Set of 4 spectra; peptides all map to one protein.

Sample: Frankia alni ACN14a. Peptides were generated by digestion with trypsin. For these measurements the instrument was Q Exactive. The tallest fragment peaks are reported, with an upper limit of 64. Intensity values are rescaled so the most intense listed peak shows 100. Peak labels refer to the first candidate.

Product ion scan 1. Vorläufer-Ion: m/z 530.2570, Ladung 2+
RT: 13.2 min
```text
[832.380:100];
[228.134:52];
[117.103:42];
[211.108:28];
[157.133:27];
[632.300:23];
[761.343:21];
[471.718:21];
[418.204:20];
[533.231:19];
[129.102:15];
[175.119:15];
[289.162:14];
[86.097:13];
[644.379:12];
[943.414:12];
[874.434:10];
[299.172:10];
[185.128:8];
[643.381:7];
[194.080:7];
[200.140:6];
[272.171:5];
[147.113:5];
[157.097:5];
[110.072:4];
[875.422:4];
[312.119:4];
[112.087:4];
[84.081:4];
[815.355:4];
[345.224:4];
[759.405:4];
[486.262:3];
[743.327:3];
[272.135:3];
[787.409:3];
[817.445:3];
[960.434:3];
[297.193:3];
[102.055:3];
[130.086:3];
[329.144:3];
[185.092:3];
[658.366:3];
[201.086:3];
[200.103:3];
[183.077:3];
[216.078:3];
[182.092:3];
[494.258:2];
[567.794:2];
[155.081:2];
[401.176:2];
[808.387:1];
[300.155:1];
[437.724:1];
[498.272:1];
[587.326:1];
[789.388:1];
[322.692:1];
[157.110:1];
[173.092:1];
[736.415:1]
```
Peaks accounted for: 102.055 -> E immonium; 112.087 -> R-NH3 immonium; 157.110 -> y1-H2O; 173.092 -> internal-AE-CO; 175.119 -> y1; 183.077 -> internal-AE-H2O; 200.103 -> internal-QA; 200.140 -> a2; 201.086 -> internal-AE; 211.108 -> b2-NH3; 228.134 -> b2; 272.135 -> y2-NH3; 289.162 -> y2; 299.172 -> b3; 300.155 -> internal-AEV; 329.144 -> internal-QAE; 401.176 -> y3-NH3; 418.204 -> y3; 471.718 -> y8-H2O(2+); 533.231 -> y4; 632.300 -> y5; 743.327 -> y6-H2O; 761.343 -> y6; 815.355 -> y7-NH3; 832.380 -> y7; 943.414 -> y8-NH3; 960.434 -> y8
Likeliest peptide: VQAEVDENR [99%]

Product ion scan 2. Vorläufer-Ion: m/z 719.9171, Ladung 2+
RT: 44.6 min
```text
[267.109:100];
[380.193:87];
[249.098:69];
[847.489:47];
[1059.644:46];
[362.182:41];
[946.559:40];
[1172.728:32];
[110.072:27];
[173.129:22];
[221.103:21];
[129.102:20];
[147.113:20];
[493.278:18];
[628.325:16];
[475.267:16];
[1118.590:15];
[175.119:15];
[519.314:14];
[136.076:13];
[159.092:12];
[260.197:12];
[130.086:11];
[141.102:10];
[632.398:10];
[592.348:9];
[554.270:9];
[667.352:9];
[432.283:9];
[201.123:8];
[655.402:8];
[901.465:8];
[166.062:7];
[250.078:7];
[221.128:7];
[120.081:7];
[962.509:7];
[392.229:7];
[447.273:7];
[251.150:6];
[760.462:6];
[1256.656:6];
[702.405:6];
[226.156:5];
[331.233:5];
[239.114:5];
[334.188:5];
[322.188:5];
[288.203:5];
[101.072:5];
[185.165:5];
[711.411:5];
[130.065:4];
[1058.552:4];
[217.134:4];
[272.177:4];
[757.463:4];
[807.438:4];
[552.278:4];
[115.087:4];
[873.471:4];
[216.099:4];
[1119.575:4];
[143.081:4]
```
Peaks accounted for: 101.072 -> Q immonium; 110.072 -> H immonium; 129.102 -> y1-H2O; 130.086 -> y1-NH3; 147.113 -> y1; 173.129 -> internal-LS-CO; 201.123 -> internal-LS; 216.099 -> internal-SQ; 239.114 -> a2; 249.098 -> b2-H2O; 251.150 -> internal-HL; 260.197 -> y2; 267.109 -> b2; 331.233 -> y3; 362.182 -> b3-H2O; 380.193 -> b3; 432.283 -> y4; 475.267 -> b4-H2O; 493.278 -> b4; 519.314 -> y5; 592.348 -> b5; 632.398 -> y6; 655.402 -> y12(2+); 711.411 -> prec-NH3(2+); 760.462 -> y7; 807.438 -> b7; 847.489 -> y8; 946.559 -> y9; 1059.644 -> y10; 1172.728 -> y11
Likeliest peptide: EHLLVSQLSTALK [99%]

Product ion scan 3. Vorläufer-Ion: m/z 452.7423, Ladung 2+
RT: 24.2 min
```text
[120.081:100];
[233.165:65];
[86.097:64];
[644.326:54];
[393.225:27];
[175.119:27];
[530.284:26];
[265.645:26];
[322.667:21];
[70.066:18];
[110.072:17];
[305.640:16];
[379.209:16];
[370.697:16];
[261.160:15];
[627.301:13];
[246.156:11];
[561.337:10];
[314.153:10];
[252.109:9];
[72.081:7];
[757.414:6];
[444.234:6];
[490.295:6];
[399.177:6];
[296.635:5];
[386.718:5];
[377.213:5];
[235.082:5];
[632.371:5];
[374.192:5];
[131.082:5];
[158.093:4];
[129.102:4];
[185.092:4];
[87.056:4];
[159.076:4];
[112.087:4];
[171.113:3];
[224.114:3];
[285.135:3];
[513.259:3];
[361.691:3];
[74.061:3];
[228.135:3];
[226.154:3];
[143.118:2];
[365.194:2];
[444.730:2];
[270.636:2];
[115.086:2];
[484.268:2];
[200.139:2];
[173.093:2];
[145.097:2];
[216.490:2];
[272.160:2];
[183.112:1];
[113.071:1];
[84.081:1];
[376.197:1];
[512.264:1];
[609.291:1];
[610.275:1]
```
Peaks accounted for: 86.097 -> L/I immonium; 87.056 -> N immonium; 110.072 -> H immonium; 112.087 -> R-NH3 immonium; 120.081 -> F immonium; 158.093 -> y1-NH3; 175.119 -> y1; 200.139 -> internal-LN-CO; 224.114 -> internal-NH-CO; 228.135 -> internal-LN; 233.165 -> a2; 246.156 -> y2; 252.109 -> internal-NH; 261.160 -> b2; 265.645 -> y4(2+); 285.135 -> internal-HF; 314.153 -> y5-NH3(2+); 322.667 -> y5(2+); 365.194 -> internal-LNH; 370.697 -> y6-NH3(2+); 376.197 -> y3-NH3; 379.209 -> y6(2+); 393.225 -> y3; 399.177 -> internal-NHF; 444.234 -> prec-NH3(2+); 484.268 -> a4; 512.264 -> b4; 513.259 -> y4-NH3; 530.284 -> y4; 627.301 -> y5-NH3; 644.326 -> y5; 757.414 -> y6
Likeliest peptide: FLNHFAR [99%]

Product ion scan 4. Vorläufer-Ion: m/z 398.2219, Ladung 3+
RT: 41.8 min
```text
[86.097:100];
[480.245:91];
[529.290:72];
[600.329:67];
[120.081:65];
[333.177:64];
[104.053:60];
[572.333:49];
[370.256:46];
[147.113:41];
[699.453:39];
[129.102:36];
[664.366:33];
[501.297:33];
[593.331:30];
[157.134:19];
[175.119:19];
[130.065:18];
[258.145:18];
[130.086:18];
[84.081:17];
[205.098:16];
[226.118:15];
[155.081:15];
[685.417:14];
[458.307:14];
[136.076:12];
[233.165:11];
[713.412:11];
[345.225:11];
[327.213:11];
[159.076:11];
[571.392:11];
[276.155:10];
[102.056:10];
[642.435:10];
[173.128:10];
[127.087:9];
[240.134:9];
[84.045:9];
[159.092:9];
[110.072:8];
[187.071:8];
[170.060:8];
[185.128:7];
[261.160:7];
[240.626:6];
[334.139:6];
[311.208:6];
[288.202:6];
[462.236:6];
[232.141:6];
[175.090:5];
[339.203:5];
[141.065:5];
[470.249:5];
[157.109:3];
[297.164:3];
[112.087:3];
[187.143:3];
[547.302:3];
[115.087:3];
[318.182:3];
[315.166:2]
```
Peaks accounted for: 84.045 -> E-H2O immonium; 84.081 -> K-NH3 immonium; 86.097 -> L/I immonium; 102.056 -> E immonium; 104.053 -> M immonium; 112.087 -> R-NH3 immonium; 120.081 -> F immonium; 127.087 -> b2-NH3(2+); 129.102 -> y1-H2O; 130.086 -> y1-NH3; 147.113 -> y1; 157.134 -> internal-AL-CO; 159.076 -> internal-GE-CO; 185.128 -> internal-AL; 187.071 -> internal-GE; 205.098 -> internal-FG; 233.165 -> internal-LF-CO; 240.626 -> y4(2+); 258.145 -> y2-H2O; 261.160 -> internal-LF; 276.155 -> y2; 297.164 -> y5(2+); 315.166 -> y3-H2O; 318.182 -> internal-LFG; 327.213 -> b3; 333.177 -> y3; 334.139 -> internal-FGE; 462.236 -> y9(2+); 480.245 -> y4; 501.297 -> a5; 529.290 -> b5; 572.333 -> a6; 593.331 -> y5; 600.329 -> b6; 664.366 -> y6; 685.417 -> a7; 713.412 -> b7
Likeliest peptide: RLGAMALFGEK [99%]

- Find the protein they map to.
  Alanine--tRNA ligase (alaS, Q0RF65).

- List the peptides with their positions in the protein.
  FLNHFAR (10-16), VQAEVDENR (550-558), RLGAMALFGEK (640-650), EHLLVSQLSTALK (712-724).

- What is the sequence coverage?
  5% coverage, from 40 of 881 residues.